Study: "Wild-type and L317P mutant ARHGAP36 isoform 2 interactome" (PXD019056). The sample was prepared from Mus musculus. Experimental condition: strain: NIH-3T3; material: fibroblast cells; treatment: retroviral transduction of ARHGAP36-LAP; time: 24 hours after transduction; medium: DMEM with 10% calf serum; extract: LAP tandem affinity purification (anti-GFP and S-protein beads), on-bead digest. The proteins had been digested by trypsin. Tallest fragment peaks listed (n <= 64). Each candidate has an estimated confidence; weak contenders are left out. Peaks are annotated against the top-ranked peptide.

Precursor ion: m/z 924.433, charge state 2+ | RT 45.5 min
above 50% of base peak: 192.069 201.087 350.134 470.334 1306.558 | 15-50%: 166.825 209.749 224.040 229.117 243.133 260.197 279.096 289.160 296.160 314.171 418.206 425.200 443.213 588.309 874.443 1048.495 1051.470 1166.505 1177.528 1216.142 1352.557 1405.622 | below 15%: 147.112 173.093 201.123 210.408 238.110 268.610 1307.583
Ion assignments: y1+ +K at 147.112, y2+ +I at 260.197, y4+ +PI at 470.334, y8+ at 874.443, y9+ +C[+71.0371] at 1048.495, y10+ +E at 1177.528, b2+ +EA at 201.087, b3+ +L at 314.171, b4+ +E at 443.213, b3-H2O+ at 296.160, b4-H2O+ at 425.200, a2+ at 173.093, int(EV-CO) at 201.123, int(EV) at 229.117, int(LE) at 243.133
Proposed sequence: EALEVEEC[+71.0371]SSDDPIIK (confidence 0.99)
Bond coverage: 9 of 15 | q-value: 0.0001 | Organism: Mus musculus | Neutral mass: 1846.851 Da
Likely also present: YDAFGEDSSSAMGIENR, charge 2, m/z 924.89; its peaks: b2+ at 279.096, y2+ at 289.160, b3+ at 350.134, y3+ at 418.206, y5+ at 588.309, y11+ at 1166.505